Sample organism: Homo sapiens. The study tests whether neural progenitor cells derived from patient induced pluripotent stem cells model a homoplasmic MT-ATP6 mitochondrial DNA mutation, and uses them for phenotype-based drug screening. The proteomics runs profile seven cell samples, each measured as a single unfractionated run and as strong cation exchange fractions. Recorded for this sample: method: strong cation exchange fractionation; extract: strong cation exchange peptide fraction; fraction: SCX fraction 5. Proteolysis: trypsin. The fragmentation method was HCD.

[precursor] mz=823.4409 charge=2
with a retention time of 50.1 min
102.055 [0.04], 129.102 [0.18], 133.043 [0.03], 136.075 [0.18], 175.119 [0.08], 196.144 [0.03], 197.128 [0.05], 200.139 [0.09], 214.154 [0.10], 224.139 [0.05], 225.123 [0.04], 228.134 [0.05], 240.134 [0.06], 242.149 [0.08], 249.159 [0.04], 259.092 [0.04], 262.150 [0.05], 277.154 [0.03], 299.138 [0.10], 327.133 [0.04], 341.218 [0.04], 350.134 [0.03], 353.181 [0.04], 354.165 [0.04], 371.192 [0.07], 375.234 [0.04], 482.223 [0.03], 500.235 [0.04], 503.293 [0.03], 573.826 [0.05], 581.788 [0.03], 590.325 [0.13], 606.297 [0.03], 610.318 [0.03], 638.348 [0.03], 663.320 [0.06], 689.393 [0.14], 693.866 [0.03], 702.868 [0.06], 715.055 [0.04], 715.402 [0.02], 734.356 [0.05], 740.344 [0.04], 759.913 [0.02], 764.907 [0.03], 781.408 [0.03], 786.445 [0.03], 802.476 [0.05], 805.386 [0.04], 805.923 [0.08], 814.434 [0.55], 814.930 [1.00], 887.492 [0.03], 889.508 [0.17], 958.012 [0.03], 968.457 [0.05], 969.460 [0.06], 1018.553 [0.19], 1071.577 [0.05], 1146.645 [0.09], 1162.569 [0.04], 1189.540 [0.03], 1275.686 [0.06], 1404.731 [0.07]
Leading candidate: QLEEKESIVSQLSR, confident
Modifications: none
Precursor error: -0.6 ppm
Bonds covered: 12 of 13
From protein: Myosin-3 (MYH3, P11055)
Organism: Homo sapiens
Order taken from the database: Q1-L2
Annotation:
175.119 → y1
262.150 → y2
375.234 → y3
503.293 → y4
590.325 → y5
689.393 → y6
802.476 → y7
889.508 → y8
1018.553 → y9
1146.645 → y10
573.826 → y10^2
1275.686 → y11
638.348 → y11^2
1404.731 → y12
702.868 → y12^2
242.149 → b2
371.192 → b3
500.235 → b4
693.866 → y12-H2O^2
224.139 → b2-H2O
225.123 → b2-NH3
353.181 → b3-H2O
354.165 → b3-NH3
482.223 → b4-H2O
610.318 → b5-H2O
740.344 → b6-NH3
214.154 → a2
814.434 → precursor-H2O^2
814.930 → precursor-NH3^2
259.092 → internal EE
102.055 → imm. E